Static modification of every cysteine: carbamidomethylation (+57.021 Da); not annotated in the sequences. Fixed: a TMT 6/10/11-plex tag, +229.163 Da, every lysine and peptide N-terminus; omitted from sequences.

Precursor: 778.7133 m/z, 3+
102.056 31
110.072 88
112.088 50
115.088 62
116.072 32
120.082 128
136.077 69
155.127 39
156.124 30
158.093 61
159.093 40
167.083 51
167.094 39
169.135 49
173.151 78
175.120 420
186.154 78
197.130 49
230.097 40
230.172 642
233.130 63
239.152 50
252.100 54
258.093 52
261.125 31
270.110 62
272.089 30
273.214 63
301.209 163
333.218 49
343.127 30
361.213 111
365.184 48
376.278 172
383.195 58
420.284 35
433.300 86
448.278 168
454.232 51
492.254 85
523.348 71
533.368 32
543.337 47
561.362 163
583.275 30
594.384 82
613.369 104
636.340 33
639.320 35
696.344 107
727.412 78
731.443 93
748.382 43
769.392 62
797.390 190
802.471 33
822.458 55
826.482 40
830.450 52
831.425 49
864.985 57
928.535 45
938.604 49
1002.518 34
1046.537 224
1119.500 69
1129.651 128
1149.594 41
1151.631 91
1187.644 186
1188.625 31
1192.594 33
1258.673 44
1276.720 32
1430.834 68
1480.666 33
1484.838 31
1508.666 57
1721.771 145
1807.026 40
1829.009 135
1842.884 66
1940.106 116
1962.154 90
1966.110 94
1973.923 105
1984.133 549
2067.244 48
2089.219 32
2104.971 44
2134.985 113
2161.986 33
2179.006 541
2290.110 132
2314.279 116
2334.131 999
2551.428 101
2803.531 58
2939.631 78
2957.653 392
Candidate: no confident match

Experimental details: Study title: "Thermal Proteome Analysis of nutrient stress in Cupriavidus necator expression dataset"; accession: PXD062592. The sample was sourced from Cupriavidus necator H16. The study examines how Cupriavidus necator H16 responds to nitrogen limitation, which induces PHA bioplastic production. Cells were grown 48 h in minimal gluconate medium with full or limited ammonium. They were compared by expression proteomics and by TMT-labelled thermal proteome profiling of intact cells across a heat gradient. Recorded for this sample: strain: H16; material: cells. Proteolysis: trypsin. Tandem mass spectra were obtained on Q Exactive. Where isotope peaks gave a fragment's charge, it was converted to its singly charged m/z.